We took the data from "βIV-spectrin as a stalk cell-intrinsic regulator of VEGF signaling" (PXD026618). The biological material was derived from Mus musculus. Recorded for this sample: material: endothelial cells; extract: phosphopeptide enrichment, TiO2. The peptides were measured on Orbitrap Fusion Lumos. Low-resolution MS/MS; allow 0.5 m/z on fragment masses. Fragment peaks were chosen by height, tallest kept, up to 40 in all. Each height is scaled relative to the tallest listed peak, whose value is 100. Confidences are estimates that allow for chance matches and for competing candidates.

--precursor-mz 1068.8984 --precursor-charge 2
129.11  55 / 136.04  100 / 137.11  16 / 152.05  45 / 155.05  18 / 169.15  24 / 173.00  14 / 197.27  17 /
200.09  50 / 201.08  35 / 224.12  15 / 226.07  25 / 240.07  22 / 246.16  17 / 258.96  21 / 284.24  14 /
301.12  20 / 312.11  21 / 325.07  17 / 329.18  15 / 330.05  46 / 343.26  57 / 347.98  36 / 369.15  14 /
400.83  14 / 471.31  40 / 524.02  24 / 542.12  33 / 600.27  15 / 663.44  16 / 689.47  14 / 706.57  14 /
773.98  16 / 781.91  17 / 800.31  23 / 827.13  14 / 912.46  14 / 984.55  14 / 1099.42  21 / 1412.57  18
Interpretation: GAAEEADS[+79.9663]EDS[+79.9663]DAEEKPVK (confidence 0.99)
Mods: phosphorylation on S8 and phosphorylation on S11 | Formula: C79H127N21O44P2 | Monoisotopic mass: 2135.7821 Da | Protein: Tuftelin-interacting protein 11 (Tfip11, Q9ERA6) | Position in protein: 89-107 | Organism: Mus musculus | Order not shown by the fragments: G1-A3, E5-D10, S11-D12, A13-E14, V18-K19
Annotated peaks: [(343.26, "y3"), (129.11, "b2 or y1-H2O"), (200.09, "b3"), (471.31, "y4"), (542.12, "y9++"), (800.31, "y7"), (312.11, "b4-NH3"), (1099.42, "y10-H3PO4"), (301.12, "a4"), (246.16, "y2"), (329.18, "b4"), (600.27, "y5"), (984.55, "y9-H3PO4")]